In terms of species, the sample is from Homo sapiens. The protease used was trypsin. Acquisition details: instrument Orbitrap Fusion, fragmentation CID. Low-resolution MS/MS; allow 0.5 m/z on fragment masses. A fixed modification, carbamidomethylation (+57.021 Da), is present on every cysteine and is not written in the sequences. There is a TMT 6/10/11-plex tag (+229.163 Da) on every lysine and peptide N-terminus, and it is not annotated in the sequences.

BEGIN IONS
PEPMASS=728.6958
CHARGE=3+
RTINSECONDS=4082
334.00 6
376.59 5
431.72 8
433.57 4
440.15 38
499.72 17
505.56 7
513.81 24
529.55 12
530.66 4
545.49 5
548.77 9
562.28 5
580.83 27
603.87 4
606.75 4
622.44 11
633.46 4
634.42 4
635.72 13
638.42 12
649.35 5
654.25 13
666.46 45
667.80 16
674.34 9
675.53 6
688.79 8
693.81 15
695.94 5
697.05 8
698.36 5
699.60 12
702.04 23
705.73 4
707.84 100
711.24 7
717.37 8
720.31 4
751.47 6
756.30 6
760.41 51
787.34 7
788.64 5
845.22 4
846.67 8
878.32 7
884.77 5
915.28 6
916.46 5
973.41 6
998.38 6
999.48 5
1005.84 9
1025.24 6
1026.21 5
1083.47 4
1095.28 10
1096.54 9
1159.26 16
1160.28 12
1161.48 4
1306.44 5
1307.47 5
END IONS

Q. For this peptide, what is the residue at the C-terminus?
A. Arginine (R)

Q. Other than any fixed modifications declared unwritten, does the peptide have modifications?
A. Yes - oxidation on M9.

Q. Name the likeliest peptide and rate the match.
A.
1) NANHPDFPM[Oxidation]QIEQLER (90%)
2) NANHPDFP[Oxidation]MQIEQLER (10%)
Localization is not certain.

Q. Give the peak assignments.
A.
m/z 440.15: b6++
m/z 529.55: b3
m/z 530.66: b3 isotope
m/z 545.49: y4
m/z 635.72: b9++
m/z 638.42: a4
m/z 649.35: b4-NH3
m/z 654.25: y10++
m/z 666.46: b4
m/z 674.34: y5
m/z 699.60: b10++
m/z 787.34: y6
m/z 1005.84: b15++

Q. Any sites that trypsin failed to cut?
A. Missed cleavages: none.

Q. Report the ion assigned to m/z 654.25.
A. Assignment for m/z 654.25: y10++, i.e. the last 10 residues (FPMQIEQLER), charge 2+.

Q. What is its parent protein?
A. Cytoplasmic dynein 1 heavy chain 1 (DYNC1H1, Q14204), residues 2473 to 2488.

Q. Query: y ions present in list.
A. y4, y5, y6 and y10.